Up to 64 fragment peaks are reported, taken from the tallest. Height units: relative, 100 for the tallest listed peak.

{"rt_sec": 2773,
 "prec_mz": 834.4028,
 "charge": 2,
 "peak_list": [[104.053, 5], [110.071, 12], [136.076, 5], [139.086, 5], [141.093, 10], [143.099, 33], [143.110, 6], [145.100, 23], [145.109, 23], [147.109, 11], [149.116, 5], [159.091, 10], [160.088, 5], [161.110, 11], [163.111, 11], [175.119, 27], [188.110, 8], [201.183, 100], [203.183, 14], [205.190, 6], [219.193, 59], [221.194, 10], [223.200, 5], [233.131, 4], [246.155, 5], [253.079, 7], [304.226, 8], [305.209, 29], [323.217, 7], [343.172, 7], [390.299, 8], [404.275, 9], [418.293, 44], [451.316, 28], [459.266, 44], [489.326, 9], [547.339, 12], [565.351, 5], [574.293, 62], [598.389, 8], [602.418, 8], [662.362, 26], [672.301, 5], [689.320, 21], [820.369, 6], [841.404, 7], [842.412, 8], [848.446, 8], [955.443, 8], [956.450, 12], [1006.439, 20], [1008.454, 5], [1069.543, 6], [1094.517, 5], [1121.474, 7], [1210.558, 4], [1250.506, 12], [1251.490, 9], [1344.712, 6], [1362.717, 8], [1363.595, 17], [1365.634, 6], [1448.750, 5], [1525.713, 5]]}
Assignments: y1 at 175.12, y2 at 246.16, y4 at 459.27, y5 at 574.29, y6 at 689.32, y8 at 1006.44, y9 at 1121.47, y10 at 1250.51, b1 at 418.29, b2 at 547.34, b3 at 662.36, b4 at 848.45, b6 at 1094.52, y3-NH3 at 343.17, a1 at 390.30, immonium M at 104.05, immonium W at 159.09
ID: [iTRAQ8plex]-IEDWMN[Deamidated]DVNAR, very high
Modifications: an iTRAQ 8-plex tag on the N-terminus and deamidation on N6
Molecular formula: C64[13C]7H110N19[15N]O24S
Explained intensity: 35%
Bonds covered: 9 of 10
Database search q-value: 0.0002
Observed mass: 1666.791 Da
Residues the ladder does not order: V8-N9

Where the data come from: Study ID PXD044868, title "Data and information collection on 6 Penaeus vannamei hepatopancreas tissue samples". Source organism: Penaeus vannamei. The sample: material: hepatopancreas; treatment: white spot syndrome virus infection; time: 12 h post infection. Peptides were generated by digestion with trypsin. What were the spectra measured on? Q Exactive HF.